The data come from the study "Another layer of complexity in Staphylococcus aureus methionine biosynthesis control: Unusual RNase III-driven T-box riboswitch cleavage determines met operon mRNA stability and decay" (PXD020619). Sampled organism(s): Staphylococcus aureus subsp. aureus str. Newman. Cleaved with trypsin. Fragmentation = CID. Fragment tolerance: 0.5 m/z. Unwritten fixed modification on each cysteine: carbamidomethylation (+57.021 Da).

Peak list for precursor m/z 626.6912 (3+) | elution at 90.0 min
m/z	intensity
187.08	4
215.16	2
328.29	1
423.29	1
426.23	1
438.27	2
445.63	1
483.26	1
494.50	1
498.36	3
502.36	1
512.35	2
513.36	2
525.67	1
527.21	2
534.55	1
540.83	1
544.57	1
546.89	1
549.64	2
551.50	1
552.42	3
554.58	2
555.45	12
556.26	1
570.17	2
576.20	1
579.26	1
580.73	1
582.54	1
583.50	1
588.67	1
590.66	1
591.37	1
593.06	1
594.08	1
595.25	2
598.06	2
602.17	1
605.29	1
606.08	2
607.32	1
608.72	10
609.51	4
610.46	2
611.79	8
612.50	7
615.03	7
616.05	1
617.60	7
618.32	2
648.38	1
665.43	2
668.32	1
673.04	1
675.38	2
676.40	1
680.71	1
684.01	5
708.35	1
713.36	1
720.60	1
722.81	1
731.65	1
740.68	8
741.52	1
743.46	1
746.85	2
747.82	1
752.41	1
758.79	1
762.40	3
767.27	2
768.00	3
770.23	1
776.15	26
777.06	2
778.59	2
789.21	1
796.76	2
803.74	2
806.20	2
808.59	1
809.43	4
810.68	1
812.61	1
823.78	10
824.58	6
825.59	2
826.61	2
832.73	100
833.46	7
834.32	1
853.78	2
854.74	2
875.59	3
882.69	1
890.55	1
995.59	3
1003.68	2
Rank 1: TIIALQHLLLNYNHSK
Confidence: 0.99
Observed mass: 1877.052 Da
Order not shown by the fragments: T1-I2, Q6-L9, N11-K16
Peak labels:
187.08 a2
215.16 b2
555.45 y14³⁺
684.01 y11²⁺
740.68 y12²⁺
762.40 y6
776.15 y13²⁺
823.78 y14-H2O²⁺ or y14-NH3²⁺
832.73 y14²⁺
875.59 y7